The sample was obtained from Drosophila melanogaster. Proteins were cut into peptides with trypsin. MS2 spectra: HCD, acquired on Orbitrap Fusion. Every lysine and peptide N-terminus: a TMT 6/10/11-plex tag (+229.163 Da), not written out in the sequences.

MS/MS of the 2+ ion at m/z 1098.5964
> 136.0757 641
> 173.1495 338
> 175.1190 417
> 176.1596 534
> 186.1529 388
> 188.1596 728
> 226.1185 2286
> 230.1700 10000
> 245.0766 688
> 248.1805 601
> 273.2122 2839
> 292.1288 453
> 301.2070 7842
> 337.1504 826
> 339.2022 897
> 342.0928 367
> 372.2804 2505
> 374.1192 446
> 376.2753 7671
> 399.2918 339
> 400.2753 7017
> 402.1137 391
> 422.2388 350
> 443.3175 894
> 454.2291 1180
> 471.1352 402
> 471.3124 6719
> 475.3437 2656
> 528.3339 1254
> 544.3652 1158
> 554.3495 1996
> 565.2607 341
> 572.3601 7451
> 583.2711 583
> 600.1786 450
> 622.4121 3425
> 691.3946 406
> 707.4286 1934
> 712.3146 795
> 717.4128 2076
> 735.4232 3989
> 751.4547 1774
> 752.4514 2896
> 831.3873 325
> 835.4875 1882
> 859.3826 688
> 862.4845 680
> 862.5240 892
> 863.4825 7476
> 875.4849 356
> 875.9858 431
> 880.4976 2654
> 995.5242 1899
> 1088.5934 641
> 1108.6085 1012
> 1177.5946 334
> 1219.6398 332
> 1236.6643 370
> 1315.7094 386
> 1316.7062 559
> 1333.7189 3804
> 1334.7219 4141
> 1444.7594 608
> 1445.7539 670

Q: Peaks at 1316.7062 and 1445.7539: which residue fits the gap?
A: Difference 129.0477, in line with glutamate (E) (residue mass 129.0426).

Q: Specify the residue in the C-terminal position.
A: K = lysine.

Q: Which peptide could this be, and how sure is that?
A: AVATYQPQIDEEFVK - 0.99

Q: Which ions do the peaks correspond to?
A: 376.2753: y1 | 475.3437: y2 | 622.4121: y3 | 751.4547: y4 | 880.4976: y5 | 995.5242: y6 | 1108.6085: y7 | 1236.6643: y8 | 1333.7189: y9 | 301.2070: b1 | 400.2753: b2 | 471.3124: b3 | 572.3601: b4 | 735.4232: b5 | 863.4825: b6 | 1088.5934: b8 | 1316.7062: b10 | 1445.7539: b11 | 862.4845: y5-H2O | 1219.6398: y8-NH3 | 1315.7094: y9-H2O | 1444.7594: y10-NH3 | 554.3495: b4-H2O | 717.4128: b5-H2O | 273.2122: a1 | 372.2804: a2 | 443.3175: a3 | 544.3652: a4 | 707.4286: a5 | 835.4875: a6 | 226.1185: QP internal | 245.0766: DE internal | 292.1288: YQ internal | 339.2022: PQI internal | 374.1192: DEE internal | 454.2291: PQID internal | 583.2711: PQIDE internal | 712.3146: PQIDEE internal | 136.0757: imm Y | 230.1700: cleaved tag | 1334.7219: y9 iso1

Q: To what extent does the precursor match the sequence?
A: m/z (calc) = 1098.6013; error = -4.4 ppm.

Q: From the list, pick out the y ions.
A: y1, y2, y3, y4, y5, y6, y7, y8 and y9.

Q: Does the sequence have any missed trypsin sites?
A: It has none.

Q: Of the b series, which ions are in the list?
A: b1, b2, b3, b4, b5, b6, b8, b10 and b11.